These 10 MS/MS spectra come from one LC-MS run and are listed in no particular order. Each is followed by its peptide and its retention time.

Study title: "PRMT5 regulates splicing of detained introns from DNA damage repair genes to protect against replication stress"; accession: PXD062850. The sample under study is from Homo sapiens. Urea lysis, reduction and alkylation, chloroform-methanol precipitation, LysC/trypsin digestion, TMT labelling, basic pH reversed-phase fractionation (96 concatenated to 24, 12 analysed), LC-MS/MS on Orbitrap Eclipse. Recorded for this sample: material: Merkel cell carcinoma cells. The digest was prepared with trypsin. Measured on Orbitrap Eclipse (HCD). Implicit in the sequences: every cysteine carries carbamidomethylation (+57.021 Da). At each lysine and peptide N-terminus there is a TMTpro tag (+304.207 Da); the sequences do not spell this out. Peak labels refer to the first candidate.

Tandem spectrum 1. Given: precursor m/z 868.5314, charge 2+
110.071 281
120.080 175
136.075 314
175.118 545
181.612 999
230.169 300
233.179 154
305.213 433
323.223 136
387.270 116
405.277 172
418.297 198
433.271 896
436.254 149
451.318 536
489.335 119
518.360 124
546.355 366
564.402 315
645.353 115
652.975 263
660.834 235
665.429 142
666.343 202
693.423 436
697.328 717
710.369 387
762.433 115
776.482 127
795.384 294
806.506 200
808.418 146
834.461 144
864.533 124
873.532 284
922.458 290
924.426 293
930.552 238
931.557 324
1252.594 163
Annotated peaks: [(451.318, "y1"), (564.402, "y2"), (776.482, "y4"), (873.532, "y5"), (930.552, "y6"), (433.271, "b1"), (546.355, "b2"), (693.423, "b3"), (806.506, "b4"), (405.277, "a1"), (518.360, "a2"), (665.429, "a3"), (120.080, "Imm-F"), (305.213, "cleaved tag")]
Candidate sequences:
1) QIFIGPPDIK 0.99
Recorded at 54.2 min

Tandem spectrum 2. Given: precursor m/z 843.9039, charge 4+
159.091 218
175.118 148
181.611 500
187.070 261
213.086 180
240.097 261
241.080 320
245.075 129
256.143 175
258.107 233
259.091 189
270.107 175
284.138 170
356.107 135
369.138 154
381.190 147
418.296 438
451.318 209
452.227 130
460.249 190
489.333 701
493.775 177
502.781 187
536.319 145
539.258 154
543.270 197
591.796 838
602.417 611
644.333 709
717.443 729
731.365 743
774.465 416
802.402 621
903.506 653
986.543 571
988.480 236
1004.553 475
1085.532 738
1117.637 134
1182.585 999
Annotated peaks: [(175.118, "y1"), (460.249, "y4"), (644.333, "y6"), (731.365, "y7"), (802.402, "y8"), (988.480, "y9"), (1085.532, "y10"), (543.270, "y10^2+"), (1182.585, "y11"), (591.796, "y11^2+"), (418.296, "b1"), (489.333, "b2"), (602.417, "b3"), (717.443, "b4"), (774.465, "b5"), (903.506, "b6"), (1004.553, "b7"), (1117.637, "b8"), (986.543, "b7-H2O"), (187.070, "int GE"), (240.097, "int EQ-H2O"), (241.080, "int EE-H2O"), (245.075, "int ED"), (256.143, "int PW-CO"), (258.107, "int EQ"), (259.091, "int EE"), (284.138, "int PW"), (381.190, "int PPW"), (452.227, "int PPWA"), (539.258, "int PPWAS"), (159.091, "Imm-W")]
Candidate sequences:
1) LALDGETLGEEEQEDEQPPWASPSPTSR 0.99
Recorded at 53.1 min

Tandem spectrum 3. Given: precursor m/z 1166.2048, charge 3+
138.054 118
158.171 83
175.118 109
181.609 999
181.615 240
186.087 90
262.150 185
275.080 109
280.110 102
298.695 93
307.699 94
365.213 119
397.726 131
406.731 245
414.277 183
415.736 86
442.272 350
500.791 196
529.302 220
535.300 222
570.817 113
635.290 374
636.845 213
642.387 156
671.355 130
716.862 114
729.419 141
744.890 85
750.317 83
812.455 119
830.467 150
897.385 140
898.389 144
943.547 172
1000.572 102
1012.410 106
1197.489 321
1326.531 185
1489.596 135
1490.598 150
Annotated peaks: [(175.118, "y1"), (262.150, "y2"), (635.290, "y5"), (750.317, "y6"), (897.385, "y7"), (1012.410, "y8"), (1197.489, "y10"), (1326.531, "y11"), (1489.596, "y12"), (442.272, "b1"), (529.302, "b2"), (642.387, "b3"), (729.419, "b4"), (365.213, "b4^2+"), (830.467, "b5"), (415.736, "b5^2+"), (943.547, "b6"), (1000.572, "b7"), (500.791, "b7^2+"), (636.845, "b10^2+"), (716.862, "b11^2+"), (812.455, "b5-H2O"), (406.731, "b5-H2O^2+"), (535.300, "b8-H2O^2+"), (570.817, "b9-H2O^2+"), (414.277, "a1"), (186.087, "int AN"), (275.080, "int NC"), (898.389, "y7 iso1"), (1490.598, "y12 iso1")]
Candidate sequences:
1) HSLSTLGSANCFLDSLYEGQDFDCNVSR 0.99
Recorded at 68.6 min

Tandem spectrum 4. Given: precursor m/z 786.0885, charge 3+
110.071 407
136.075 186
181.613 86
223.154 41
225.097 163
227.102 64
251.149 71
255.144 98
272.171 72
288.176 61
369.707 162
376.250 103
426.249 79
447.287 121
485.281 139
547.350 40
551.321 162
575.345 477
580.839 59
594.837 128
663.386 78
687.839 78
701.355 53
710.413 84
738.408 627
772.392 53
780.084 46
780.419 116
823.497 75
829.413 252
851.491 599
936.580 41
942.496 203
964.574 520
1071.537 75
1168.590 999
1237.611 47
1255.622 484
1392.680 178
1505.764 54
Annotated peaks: [(272.171, "y2"), (485.281, "y5"), (701.355, "y7"), (772.392, "y8"), (829.413, "y9"), (942.496, "y10"), (1071.537, "y11"), (1168.590, "y12"), (1255.622, "y13"), (1392.680, "y14"), (1505.764, "y15"), (376.250, "b1"), (447.287, "b2"), (575.345, "b3"), (738.408, "b4"), (851.491, "b5"), (964.574, "b6"), (551.321, "b7^2+"), (594.837, "b8^2+"), (255.144, "y2-NH3"), (1237.611, "y13-H2O"), (687.839, "y14-H2O^2+"), (547.350, "a3"), (710.413, "a4"), (823.497, "a5"), (936.580, "a6"), (780.084, "precursor-H2O^3+"), (780.419, "precursor-NH3^3+"), (223.154, "int LH-CO"), (225.097, "int HS"), (227.102, "int PE"), (251.149, "int LH"), (110.071, "Imm-H"), (136.075, "Imm-Y")]
Candidate sequences:
1) AAQYLLHSPELGASEAAAPR 0.99
Recorded at 34.6 min

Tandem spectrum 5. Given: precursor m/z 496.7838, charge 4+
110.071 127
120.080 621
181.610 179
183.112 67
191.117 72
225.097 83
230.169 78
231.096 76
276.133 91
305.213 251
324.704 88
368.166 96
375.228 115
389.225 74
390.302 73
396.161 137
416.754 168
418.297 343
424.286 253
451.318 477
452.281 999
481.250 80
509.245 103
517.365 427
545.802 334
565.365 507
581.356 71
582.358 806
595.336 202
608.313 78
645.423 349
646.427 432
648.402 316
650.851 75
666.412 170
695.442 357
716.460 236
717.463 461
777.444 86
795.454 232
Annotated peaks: [(451.318, "y1"), (582.358, "y2"), (695.442, "y3"), (416.754, "y4^2+"), (545.802, "y7^2+"), (595.336, "y8^2+"), (452.281, "b1"), (565.365, "b2"), (666.412, "b3"), (795.454, "b4"), (650.851, "y9-H2O^2+"), (648.402, "b3-H2O"), (777.444, "b4-H2O"), (424.286, "a1"), (225.097, "int SH"), (231.096, "int TE"), (396.161, "int GNSH"), (110.071, "Imm-H"), (120.080, "Imm-F"), (305.213, "cleaved tag")]
Candidate sequences:
1) FLTEVGNSHIMK 0.99
Recorded at 43.1 min

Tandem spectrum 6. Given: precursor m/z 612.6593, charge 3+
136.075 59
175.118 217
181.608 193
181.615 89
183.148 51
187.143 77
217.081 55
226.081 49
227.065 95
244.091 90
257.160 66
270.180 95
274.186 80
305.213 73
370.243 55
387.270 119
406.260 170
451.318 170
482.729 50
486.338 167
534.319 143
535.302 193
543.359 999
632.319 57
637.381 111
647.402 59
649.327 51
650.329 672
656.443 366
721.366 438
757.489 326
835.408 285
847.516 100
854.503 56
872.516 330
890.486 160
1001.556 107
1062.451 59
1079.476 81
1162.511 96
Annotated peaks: [(175.118, "y1"), (274.186, "y2"), (387.270, "y3"), (486.338, "y4"), (543.359, "y5"), (656.443, "y6"), (757.489, "y7"), (872.516, "y8"), (1001.556, "y9"), (406.260, "b1"), (535.302, "b2"), (650.329, "b3"), (721.366, "b4"), (835.408, "b5"), (1079.476, "b7"), (257.160, "y2-NH3"), (370.243, "y3-NH3"), (854.503, "y8-H2O"), (632.319, "b3-H2O"), (1062.451, "b7-NH3"), (1162.511, "b8-H2O"), (217.081, "int DT"), (226.081, "int NE-H2O"), (244.091, "int NE"), (270.180, "int IGV"), (305.213, "cleaved tag")]
Candidate sequences:
1) TEDANEDTIGVLVR 0.99
Recorded at 28.1 min

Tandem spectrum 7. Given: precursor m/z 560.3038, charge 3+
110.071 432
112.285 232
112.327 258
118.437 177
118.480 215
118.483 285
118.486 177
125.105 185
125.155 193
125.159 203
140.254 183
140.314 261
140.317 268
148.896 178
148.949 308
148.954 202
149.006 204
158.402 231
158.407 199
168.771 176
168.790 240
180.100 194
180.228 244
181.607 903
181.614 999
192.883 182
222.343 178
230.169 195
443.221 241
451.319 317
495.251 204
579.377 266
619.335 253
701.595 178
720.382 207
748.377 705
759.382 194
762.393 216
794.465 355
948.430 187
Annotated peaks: [(451.319, "y1"), (579.377, "y2"), (794.465, "y4"), (619.335, "b3"), (748.377, "b4"), (443.221, "b5^2+"), (720.382, "a4"), (110.071, "Imm-H")]
Candidate sequences:
1) GEQEHSQQK 0.98
Recorded at 4.9 min

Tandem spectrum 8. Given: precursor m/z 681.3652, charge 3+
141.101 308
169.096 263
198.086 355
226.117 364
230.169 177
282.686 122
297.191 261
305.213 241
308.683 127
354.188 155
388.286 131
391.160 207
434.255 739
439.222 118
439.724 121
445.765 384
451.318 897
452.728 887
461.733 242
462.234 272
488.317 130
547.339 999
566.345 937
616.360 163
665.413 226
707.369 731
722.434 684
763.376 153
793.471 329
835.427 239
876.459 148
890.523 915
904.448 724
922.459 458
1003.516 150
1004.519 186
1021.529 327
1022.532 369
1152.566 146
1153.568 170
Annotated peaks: [(451.318, "y1"), (566.345, "y2"), (665.413, "y3"), (722.434, "y4"), (793.471, "y5"), (890.523, "y6"), (445.765, "y6^2+"), (434.255, "b1"), (547.339, "b2"), (707.369, "b3"), (835.427, "b4"), (922.459, "b5"), (1021.529, "b6"), (1152.566, "b7"), (904.448, "b5-H2O"), (1003.516, "b6-H2O"), (141.101, "int PA-CO"), (169.096, "int PA"), (226.117, "int PAG"), (305.213, "cleaved tag"), (1004.519, "b6-H2O iso1"), (1022.532, "b6 iso1"), (1153.568, "b7 iso1")]
Candidate sequences:
1) ELCQSVMPAGVDK 0.99
Recorded at 30.1 min

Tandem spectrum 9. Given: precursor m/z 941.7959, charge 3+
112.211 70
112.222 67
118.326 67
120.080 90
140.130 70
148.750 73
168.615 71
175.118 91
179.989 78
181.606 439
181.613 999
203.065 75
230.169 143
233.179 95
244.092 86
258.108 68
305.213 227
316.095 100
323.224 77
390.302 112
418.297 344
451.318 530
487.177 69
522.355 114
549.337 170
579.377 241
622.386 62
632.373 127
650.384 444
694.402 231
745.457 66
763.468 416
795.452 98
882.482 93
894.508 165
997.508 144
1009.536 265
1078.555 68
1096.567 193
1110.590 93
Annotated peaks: [(451.318, "y1"), (522.355, "y2"), (579.377, "y3"), (694.402, "y4"), (795.452, "y5"), (882.482, "y6"), (997.508, "y7"), (1110.590, "y8"), (418.297, "b1"), (549.337, "b2"), (650.384, "b3"), (763.468, "b4"), (894.508, "b5"), (1009.536, "b6"), (1096.567, "b7"), (632.373, "b3-H2O"), (745.457, "b4-H2O"), (1078.555, "b7-H2O"), (390.302, "a1"), (622.386, "a3"), (203.065, "int DS"), (244.092, "int DQ"), (258.108, "int QE"), (487.177, "int NDQE"), (305.213, "cleaved tag")]
Candidate sequences:
1) LMTIMDSMNDQELDSTDGAK 0.99
Recorded at 70.3 min

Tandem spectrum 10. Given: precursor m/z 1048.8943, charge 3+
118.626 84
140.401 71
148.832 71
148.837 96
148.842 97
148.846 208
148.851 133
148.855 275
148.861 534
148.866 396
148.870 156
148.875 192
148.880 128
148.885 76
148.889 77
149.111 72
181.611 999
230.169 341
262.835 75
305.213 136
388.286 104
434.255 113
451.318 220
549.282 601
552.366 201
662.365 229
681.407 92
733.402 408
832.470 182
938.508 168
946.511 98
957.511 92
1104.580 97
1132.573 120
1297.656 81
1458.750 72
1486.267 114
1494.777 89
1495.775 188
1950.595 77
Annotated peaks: [(451.318, "y1"), (552.366, "y2"), (681.407, "y3"), (938.508, "y5"), (957.511, "y11^2+"), (434.255, "b1"), (549.282, "b2"), (662.365, "b3"), (733.402, "b4"), (832.470, "b5"), (946.511, "b6"), (1132.573, "b8"), (1104.580, "a8"), (305.213, "cleaved tag")]
Candidate sequences:
1) EDIAVNGEVEGKEEVEQETK 0.99
Recorded at 27.2 min